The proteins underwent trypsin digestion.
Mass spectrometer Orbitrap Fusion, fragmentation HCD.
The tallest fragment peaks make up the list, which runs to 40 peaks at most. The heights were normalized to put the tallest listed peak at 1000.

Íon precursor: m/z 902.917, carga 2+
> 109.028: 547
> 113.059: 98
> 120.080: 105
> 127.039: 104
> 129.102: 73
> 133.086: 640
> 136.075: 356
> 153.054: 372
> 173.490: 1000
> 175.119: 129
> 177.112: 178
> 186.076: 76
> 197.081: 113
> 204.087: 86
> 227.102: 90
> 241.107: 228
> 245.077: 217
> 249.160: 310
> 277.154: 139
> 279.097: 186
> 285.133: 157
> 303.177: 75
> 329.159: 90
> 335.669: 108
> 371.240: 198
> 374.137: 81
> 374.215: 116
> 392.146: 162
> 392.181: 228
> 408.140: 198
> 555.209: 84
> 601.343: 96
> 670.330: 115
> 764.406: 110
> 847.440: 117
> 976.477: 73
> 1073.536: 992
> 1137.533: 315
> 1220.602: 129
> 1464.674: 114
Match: IYDEFPEM[Oxidation]YNLAAGR
Match confidence: good, 90%
Next best: IYDEFP[Oxidation]EMYNLAAGR (speculative, 10%)
Modified residues: oxidation on M8
Formula: C81H117N19O26S
Theoretical neutral mass: 1803.8138 Da
Matched intensity: 45%
Cleavages seen: 8 of 14
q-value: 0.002
Neutral mass: 1803.819 Da
Termini: one end was not made by the enzyme
Residues the ladder does not order: I1-Y2, E4-F5, P6-M8, N10-L11, A13-G14
Labelled peaks, assuming the first: 120.080: imm. F, 136.075: imm. Y, 175.119: y1, 249.160: a2, 277.154: b2, 303.177: y3, 374.137: internal PEM[Oxidation], 374.215: y4, 392.146: internal DEF, 392.181: b3, 408.140: internal YDE, 555.209: internal YDEF, 601.343: y6, 764.406: y7, 847.440: y8-CH4SO, 1073.536: y10-CH4SO, 1137.533: y10, 1220.602: y11-CH4SO, 1464.674: y13-CH4SO